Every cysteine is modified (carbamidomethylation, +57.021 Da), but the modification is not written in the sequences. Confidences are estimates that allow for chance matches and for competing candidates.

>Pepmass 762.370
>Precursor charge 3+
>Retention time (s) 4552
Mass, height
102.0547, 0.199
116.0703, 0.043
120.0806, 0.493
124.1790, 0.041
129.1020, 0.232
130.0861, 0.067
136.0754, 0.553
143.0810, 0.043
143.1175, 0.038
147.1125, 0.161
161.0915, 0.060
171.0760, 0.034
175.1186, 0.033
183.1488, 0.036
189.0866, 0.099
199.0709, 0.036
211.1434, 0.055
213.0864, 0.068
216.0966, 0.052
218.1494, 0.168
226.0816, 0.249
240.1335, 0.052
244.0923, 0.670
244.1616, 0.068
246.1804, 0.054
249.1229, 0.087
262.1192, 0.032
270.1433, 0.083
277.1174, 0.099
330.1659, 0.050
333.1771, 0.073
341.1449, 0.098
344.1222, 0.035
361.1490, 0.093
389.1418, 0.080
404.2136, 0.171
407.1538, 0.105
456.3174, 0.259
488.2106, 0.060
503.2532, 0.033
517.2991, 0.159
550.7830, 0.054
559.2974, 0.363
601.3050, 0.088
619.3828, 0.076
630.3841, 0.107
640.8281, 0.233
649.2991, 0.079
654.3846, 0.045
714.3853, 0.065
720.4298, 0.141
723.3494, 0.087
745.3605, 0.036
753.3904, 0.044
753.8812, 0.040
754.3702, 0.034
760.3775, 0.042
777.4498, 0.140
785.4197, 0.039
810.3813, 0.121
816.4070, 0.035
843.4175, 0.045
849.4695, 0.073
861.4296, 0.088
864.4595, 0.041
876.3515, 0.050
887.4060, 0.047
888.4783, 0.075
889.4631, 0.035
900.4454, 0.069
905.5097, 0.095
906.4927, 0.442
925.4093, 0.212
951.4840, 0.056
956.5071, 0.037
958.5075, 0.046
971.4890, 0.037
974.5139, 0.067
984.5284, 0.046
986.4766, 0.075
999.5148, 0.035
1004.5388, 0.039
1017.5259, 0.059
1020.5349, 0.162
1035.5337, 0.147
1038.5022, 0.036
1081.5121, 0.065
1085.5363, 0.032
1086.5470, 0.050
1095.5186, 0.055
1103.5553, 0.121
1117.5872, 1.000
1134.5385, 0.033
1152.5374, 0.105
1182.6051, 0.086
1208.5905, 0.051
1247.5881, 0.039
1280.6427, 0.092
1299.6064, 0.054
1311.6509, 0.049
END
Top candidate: EKPMCIAGVFGGLDSGSTETTK (confidence 0.90)
PTMs: only the fixed ones
Theoretical neutral mass: 2284.0715 Da
Explained intensity: 20%
Bond coverage: 9 of 21
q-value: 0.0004
Taxon: Bacteroides intestinalis
Measured neutral mass: 2284.088 Da
Order not fixed by the main ion series: E1-G8, G16-T21
Marked peaks:
- a1, 102.05
- y2-NH3 2+, 116.07
- imm F, 120.08
- y1-H2O, 129.10
- y1-NH3, 130.09
- y1, 147.11
- b2-H2O, 240.13
- y6-NH3, 649.30
- y7, 723.35
- y8, 810.38
- b8, 887.41
- y9, 925.41
- b9, 986.48
- y10, 1038.50
- y11, 1095.52
- y12, 1152.54
- b12, 1247.59
- y13, 1299.61
Likely co-fragmented peptide: STVNTKETIEFEGETYPLVK (3+), giving b2 189.09, y2 246.18, y4 456.32, y5 619.38, y6 720.43, b7 760.38, y7 849.47, b8 861.43, y8 906.49, b9 974.51, y9 1035.53, b10 1103.56, y10 1182.61, y11 1311.65

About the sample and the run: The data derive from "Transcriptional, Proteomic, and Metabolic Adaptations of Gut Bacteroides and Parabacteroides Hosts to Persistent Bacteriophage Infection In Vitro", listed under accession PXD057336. The enzyme used for digestion was trypsin. Instrument: Orbitrap Exploris 480, HCD.